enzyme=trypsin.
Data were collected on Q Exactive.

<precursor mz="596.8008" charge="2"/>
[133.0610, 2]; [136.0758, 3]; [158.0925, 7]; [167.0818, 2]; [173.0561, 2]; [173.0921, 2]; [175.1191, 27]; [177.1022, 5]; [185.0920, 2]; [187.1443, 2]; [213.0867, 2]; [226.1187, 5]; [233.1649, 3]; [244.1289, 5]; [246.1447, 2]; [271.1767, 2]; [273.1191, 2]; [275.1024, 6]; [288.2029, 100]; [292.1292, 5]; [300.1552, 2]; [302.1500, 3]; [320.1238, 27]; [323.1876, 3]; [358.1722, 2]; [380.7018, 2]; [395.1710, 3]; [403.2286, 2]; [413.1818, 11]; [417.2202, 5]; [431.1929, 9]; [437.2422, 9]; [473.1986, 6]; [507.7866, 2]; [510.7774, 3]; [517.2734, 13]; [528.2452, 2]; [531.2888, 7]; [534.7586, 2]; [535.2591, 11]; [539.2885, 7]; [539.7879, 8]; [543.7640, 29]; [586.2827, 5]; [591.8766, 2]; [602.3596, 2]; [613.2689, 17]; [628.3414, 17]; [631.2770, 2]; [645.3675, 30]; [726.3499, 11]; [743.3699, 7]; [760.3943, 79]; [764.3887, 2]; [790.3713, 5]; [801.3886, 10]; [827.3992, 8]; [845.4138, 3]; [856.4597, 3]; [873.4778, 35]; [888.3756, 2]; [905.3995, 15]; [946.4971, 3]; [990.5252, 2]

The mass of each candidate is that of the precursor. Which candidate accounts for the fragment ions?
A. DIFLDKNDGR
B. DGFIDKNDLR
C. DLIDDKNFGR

DGFIDKNDLR, listed as B. Match counts for b and y ions: 2 for A, 16 for B and 2 for C.

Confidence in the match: 0.99
Assignments:
| m/z | ion |
|---|---|
| 175.1191 | y1 |
| 288.2029 | y2 |
| 403.2286 | y3 |
| 517.2734 | y4 |
| 645.3675 | y5 |
| 323.1876 | y5^2 |
| 760.3943 | y6 |
| 380.7018 | y6^2 |
| 873.4778 | y7 |
| 437.2422 | y7^2 |
| 510.7774 | y8^2 |
| 539.2885 | y9^2 |
| 173.0561 | b2 |
| 320.1238 | b3 |
| 790.3713 | b7 |
| 905.3995 | b8 |
| 158.0925 | y1-17 |
| 271.1767 | y2-17 |
| 628.3414 | y5-17 |
| 743.3699 | y6-17 |
| 856.4597 | y7-17 |
| 888.3756 | b8-17 |
| 292.1292 | a3 |
| 244.1289 | int. DK |
| 358.1722 | int. DKN |
| 473.1986 | int. DKND |
| 539.7879 | y9^2 iso1 |